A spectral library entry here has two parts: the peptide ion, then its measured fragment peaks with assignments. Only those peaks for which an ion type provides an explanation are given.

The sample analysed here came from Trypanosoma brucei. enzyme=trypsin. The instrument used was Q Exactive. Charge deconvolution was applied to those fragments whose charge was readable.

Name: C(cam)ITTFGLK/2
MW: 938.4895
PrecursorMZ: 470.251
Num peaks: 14
120.081 186 imm. F
129.103 189 y1-H2O
130.087 118 y1-NH3
133.043 175 a1
147.113 177 y1
246.127 999 a2
260.197 68 y2
274.122 74 b2
317.219 146 y3
407.192 86 internal TTFG
464.288 184 y4
565.338 128 y5
666.383 776 y6
779.467 81 y7
Est. probability: 0.99

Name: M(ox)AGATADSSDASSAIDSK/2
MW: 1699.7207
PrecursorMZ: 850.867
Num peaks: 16
191.085 447 a2
219.080 999 b2
234.144 409 y2
276.101 456 b3
347.138 256 b4
349.171 284 y3
430.174 365 b5-H2O
462.255 218 y4
620.325 169 y6
707.358 217 y7
778.400 309 y8
980.440 280 y10
1067.477 371 y11
1182.509 626 y12
1253.561 335 y13
1354.578 453 y14
Est. probability: 0.99